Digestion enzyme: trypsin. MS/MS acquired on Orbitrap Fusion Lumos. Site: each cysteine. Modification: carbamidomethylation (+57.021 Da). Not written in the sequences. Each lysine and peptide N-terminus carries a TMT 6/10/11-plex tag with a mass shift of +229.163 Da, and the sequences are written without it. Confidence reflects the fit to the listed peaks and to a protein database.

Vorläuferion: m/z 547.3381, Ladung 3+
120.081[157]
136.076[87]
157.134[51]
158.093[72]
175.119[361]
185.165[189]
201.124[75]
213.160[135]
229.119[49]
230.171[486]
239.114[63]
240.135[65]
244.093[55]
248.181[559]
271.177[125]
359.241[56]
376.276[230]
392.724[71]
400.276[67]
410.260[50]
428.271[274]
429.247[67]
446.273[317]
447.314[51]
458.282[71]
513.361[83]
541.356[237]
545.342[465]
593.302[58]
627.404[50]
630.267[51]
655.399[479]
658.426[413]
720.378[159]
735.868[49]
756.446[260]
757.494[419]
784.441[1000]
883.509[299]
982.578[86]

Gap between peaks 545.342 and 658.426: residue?
The separation is 113.084, consistent with leucine or isoleucine (L/I) at residue mass 113.084.

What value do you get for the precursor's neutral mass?
Neutral mass = 3 × (m/z − 1.00728) = 1638.992 Da.

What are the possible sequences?
PTLNEVVIVSAIR
Confidence: confident, 99%
Also possible: none in contention

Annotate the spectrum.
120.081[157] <unassigned>
136.076[87] <unassigned>
157.134[51] <unassigned>
158.093[72] <y_1-17>
175.119[361] <y_1>
185.165[189] <int VI-28>
201.124[75] <int EV-28>
213.160[135] <int VI>
229.119[49] <int EV>
230.171[486] <tag ion>
239.114[63] <unassigned>
240.135[65] <unassigned>
244.093[55] <int NE>
248.181[559] <unassigned>
271.177[125] <y_2-17>
359.241[56] <y_3>
376.276[230] <unassigned>
392.724[71] <unassigned>
400.276[67] <a_2>
410.260[50] <b_2-18>
428.271[274] <b_2>
429.247[67] <y_4-17>
446.273[317] <y_4>
447.314[51] <unassigned>
458.282[71] <unassigned>
513.361[83] <a_3>
541.356[237] <b_3>
545.342[465] <y_5>
593.302[58] <unassigned>
627.404[50] <a_4>
630.267[51] <unassigned>
655.399[479] <b_4>
658.426[413] <y_6>
720.378[159] <unassigned>
735.868[49] <unassigned>
756.446[260] <a_5>
757.494[419] <y_7>
784.441[1000] <b_5>
883.509[299] <b_6>
982.578[86] <b_7>

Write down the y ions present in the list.
y1, y3, y4, y5, y6 and y7.

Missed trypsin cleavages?
None present.